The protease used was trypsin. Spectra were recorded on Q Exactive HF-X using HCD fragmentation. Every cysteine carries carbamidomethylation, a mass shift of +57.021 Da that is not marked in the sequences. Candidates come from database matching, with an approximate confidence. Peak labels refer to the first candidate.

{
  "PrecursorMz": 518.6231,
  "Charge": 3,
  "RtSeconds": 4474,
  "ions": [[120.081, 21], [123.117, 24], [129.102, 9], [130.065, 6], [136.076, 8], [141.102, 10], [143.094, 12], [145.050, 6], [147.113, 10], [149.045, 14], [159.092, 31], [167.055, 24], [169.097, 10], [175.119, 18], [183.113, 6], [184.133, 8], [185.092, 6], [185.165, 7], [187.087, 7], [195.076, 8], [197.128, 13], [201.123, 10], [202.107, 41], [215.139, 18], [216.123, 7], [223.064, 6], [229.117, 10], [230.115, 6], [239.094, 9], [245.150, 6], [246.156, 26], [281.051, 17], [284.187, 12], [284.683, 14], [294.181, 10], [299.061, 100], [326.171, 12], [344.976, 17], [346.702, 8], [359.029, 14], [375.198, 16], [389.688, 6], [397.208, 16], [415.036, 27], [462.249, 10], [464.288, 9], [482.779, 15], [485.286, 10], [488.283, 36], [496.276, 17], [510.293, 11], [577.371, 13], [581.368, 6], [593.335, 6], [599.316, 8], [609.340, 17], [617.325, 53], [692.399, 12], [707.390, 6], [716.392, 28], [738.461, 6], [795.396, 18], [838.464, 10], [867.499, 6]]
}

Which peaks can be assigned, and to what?
175.119 y1 +R, 246.156 y2 +A, 375.198 y3 +E, 488.283 y4 +L, 617.325 y5 +E, 716.392 y6 +V, 197.128 b2 +VP, 496.276 b5 +LDA, 838.464 b8 +ITQ, 599.316 y5-H2O, 692.399 b7-H2O, 326.171 internal PLD, 397.208 internal PLDA, 510.293 internal PLDAI

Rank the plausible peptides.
{"VPLDAITQVELEAR": "99%"}

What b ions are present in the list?
b2, b5 and b8.

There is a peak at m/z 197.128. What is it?
mz=197.128; ion=b2; description=the first 2 residues (VP), charge 1+

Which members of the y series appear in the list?
y1, y2, y3, y4, y5 and y6.